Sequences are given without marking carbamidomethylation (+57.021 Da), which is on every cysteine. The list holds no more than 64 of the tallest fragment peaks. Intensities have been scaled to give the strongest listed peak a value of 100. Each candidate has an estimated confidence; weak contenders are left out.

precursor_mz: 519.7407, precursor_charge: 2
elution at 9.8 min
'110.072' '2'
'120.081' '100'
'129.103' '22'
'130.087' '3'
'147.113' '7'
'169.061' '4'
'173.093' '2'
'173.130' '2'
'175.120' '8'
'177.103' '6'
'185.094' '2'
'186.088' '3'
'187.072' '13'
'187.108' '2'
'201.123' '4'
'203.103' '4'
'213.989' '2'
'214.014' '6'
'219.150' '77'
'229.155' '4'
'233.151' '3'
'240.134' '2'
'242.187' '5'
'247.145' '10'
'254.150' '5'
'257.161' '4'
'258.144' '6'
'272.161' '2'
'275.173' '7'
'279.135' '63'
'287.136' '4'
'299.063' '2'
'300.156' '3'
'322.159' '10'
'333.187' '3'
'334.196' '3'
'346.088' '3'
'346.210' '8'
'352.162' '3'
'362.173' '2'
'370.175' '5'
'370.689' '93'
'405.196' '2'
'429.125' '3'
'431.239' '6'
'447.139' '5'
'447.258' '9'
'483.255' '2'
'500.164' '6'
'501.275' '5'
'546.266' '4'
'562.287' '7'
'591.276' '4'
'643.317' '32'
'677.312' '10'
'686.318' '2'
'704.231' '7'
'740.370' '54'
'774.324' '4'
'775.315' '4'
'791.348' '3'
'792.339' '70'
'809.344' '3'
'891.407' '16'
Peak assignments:
mz,ion
147.113,y1
275.173,y2
346.210,y3
447.258,y4
562.287,y5
677.312,y6
792.339,y7
891.407,y8
247.145,b2
362.173,b3
129.103,y1-H2O
130.087,y1-NH3
257.161,y2-H2O
258.144,y2-NH3
774.324,y7-H2O
775.315,y7-NH3
219.150,a2
173.093,int TA
346.088,int N(+0.98)DD
447.139,int N(+0.98)DDT
120.081,F immonium
Likeliest peptide: FVN(+0.98)DDTAQK
Match confidence: very high, 99%
Mods: deamidation on N3 | Formula: C44H67N11O18 | Calculated mass: 1037.4666 Da | Precursor error: +0.3 ppm | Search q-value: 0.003 | Organism: Danio rerio | Neutral mass: 1037.467 Da | Order taken from the database: none

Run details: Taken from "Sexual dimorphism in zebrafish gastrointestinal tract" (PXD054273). Species: Danio rerio. The sample: material: gastrointestinal tract. Protease: trypsin. MS/MS on Q Exactive HF, fragmentation by HCD.